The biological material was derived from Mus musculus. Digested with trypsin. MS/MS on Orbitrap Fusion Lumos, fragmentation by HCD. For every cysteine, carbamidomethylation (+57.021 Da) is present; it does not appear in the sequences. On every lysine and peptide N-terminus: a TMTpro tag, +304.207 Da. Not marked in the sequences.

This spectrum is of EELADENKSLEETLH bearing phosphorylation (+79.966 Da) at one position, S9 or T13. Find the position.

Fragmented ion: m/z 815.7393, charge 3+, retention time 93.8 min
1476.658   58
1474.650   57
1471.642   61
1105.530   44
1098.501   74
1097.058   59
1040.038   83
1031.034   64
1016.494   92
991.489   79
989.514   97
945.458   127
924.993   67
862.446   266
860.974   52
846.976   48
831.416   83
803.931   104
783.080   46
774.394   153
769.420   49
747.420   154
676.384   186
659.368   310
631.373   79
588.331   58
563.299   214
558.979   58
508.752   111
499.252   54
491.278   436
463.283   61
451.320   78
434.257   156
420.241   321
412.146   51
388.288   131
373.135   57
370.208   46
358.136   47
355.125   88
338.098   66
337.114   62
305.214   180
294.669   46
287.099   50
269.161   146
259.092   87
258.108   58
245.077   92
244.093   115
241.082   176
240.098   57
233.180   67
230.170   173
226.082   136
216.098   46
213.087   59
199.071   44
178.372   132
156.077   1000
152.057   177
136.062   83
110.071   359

The site is S9, that is, EELADENKS[Phospho]LEETLH. The ions y3 at 370.208 and y4 at 499.252 fit S9 and not T13.

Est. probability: 99%
Annotation:
- 110.07: Imm-H
- 156.08: y1
- 216.10: internal EN-CO
- 226.08: internal EN-H2O
- 241.08: internal EE-H2O
- 244.09: internal EN
- 245.08: internal DE
- 259.09: internal EE
- 269.16: y2
- 305.21: tag ion
- 370.21: y3
- 434.26: b1
- 499.25: y4
- 563.30: b2
- 676.38: b3
- 747.42: b4
- 769.42: b8++
- 783.08: prec-H3PO4+++
- 803.93: b9-H3PO4++
- 862.45: b5
- 924.99: b11-H3PO4++
- 989.51: b12-H3PO4++
- 991.49: b6
- 1040.04: b13-H3PO4++
- 1105.53: b7